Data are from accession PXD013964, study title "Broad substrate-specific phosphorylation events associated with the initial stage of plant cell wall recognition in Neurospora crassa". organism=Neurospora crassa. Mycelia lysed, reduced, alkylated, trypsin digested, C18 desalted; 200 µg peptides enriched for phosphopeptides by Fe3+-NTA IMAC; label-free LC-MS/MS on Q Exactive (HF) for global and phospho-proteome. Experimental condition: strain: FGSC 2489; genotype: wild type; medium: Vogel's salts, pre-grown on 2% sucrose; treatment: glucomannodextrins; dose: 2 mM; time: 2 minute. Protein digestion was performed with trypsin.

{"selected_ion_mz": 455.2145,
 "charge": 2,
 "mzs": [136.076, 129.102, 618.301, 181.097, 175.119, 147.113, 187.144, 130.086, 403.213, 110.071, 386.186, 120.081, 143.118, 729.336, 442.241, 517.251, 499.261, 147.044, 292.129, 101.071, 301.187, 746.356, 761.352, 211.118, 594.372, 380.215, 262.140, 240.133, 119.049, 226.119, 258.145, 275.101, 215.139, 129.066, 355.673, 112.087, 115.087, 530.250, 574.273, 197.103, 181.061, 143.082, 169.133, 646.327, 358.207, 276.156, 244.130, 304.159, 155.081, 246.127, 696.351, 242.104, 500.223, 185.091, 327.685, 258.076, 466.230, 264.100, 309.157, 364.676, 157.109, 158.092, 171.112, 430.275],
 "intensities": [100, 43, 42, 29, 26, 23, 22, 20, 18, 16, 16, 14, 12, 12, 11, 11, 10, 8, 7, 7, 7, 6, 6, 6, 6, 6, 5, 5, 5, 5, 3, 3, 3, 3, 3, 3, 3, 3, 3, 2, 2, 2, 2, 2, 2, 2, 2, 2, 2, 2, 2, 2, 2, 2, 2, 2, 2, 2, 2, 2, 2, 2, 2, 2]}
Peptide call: YQTNPMR (secure)
Modifications: none
Theoretical neutral mass: 908.4174 Da
Bonds covered: 5 of 6
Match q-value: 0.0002
From protein: Fatty acid synthase subunit beta (cel-2, V5IMJ4)
Taxon: Neurospora crassa
Identified fragments: immonium Q = 101.071; immonium R-NH3 = 112.087; immonium Y = 136.076; y1-H2O = 157.109; y1-NH3 = 158.092; y1 = 175.119; b2-NH3 = 275.101; b2 = 292.129; y6-H2O++ = 364.676; y3-NH3 = 386.186; y3 = 403.213; y4-NH3 = 500.223; y4 = 517.251; y5 = 618.301; y6-NH3 = 729.336; y6 = 746.356